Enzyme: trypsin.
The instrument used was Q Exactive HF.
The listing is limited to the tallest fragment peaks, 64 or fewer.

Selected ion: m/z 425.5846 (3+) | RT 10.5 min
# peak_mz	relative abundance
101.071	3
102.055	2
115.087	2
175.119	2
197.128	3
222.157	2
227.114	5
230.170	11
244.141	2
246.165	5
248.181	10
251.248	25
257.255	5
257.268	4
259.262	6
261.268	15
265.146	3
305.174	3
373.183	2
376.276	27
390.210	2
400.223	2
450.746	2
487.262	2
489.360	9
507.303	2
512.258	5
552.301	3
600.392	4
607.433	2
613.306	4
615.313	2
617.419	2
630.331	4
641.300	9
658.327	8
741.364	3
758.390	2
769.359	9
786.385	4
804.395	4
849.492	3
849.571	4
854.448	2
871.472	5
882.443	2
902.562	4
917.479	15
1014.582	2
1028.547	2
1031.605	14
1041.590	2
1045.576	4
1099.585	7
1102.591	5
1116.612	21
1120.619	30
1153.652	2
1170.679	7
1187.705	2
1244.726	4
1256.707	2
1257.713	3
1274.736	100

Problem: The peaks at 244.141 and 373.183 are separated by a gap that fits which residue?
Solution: gap=129.042; residue=glutamate (E); residue mass=129.043

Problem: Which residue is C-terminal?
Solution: K, that is, lysine.

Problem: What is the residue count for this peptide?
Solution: It contains 8 residues.

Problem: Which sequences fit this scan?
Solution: SREREQIK[TMT6plex], 99%

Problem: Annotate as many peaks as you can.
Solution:
101.071,imm(Q)
102.055,imm(E)
227.114,b2-NH3
230.170,intact tag
244.141,b2
265.146,b4++
373.183,b3
376.276,y1
489.360,y2
507.303,y6-H2O++
512.258,b4-NH3
600.392,y3-NH3
617.419,y3
630.331,a5
641.300,b5-NH3
658.327,b5
758.390,a6
769.359,b6-NH3
786.385,b6
882.443,b7-NH3
902.562,y5
1014.582,y6-NH3
1031.605,y6
1170.679,y7-NH3
1187.705,y7
1274.736,precursor

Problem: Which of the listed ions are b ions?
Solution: b2, b3, b4, b5 and b6.